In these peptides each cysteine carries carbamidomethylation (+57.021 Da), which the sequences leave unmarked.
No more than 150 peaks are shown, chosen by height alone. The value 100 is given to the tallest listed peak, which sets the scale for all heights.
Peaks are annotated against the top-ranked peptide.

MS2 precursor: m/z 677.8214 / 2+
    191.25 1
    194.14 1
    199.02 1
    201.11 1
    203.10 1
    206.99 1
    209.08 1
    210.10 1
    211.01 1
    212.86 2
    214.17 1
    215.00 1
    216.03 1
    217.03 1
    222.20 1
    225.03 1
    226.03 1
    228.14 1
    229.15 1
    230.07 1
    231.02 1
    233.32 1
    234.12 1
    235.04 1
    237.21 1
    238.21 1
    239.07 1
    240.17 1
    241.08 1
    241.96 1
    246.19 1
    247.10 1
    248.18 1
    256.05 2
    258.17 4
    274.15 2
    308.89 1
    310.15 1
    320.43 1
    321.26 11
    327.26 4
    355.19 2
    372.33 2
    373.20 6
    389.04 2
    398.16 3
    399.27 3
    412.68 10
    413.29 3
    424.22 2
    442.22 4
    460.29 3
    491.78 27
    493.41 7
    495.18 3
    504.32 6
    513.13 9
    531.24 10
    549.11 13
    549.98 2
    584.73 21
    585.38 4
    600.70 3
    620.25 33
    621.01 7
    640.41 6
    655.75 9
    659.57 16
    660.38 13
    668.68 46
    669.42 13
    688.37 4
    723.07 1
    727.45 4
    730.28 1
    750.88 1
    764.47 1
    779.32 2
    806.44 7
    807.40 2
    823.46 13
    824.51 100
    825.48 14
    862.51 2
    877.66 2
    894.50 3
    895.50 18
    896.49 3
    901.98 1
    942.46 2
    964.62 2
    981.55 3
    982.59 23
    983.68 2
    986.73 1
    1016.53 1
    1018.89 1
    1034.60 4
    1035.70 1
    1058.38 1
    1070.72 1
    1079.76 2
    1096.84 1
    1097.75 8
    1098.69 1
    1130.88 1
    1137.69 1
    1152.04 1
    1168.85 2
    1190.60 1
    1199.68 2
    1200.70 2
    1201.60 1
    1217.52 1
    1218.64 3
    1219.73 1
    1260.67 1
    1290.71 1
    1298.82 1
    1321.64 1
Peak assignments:
ion	m/z
y2	321.26
y4	493.41
y5	640.41
y6	727.45
y7	824.51
y7^2	412.68
y8	895.50
y9	982.59
y9^2	491.78
y10	1097.75
y11^2	584.73
y12^2	620.25
b3	258.17
b4	373.20
b5	460.29
b6	531.24
b11	1034.60
y7-H2O	806.44
y9-H2O	964.62
b5-H2O	442.22
b6-H2O	513.13
precursor-H2O^2	668.68
y7-H2O isotope	807.40
y7 isotope	825.48
y8 isotope	896.49
y9 isotope	983.68
b11 isotope	1035.70
y10 isotope	1098.69
Peptide call: DAADSAPSFGDR(+10.01)K(+8.01)
P(correct): 0.99
Formula: C43[13C]12H85N11[15N]6O22
Monoisotopic mass: 1353.6280 Da
Precursor mass error: +0.2 ppm
Share of listed intensity explained: 67%
Cleavages seen: 10 of 12
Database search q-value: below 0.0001
Order taken from the database: G10-D11, R12-K13

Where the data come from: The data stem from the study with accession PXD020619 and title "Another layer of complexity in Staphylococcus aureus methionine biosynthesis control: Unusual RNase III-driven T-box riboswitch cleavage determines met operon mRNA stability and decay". The analysed material came from Staphylococcus aureus subsp. aureus str. Newman. Peptides were produced with trypsin as the protease. Low-resolution MS/MS; allow 0.5 m/z on fragment masses.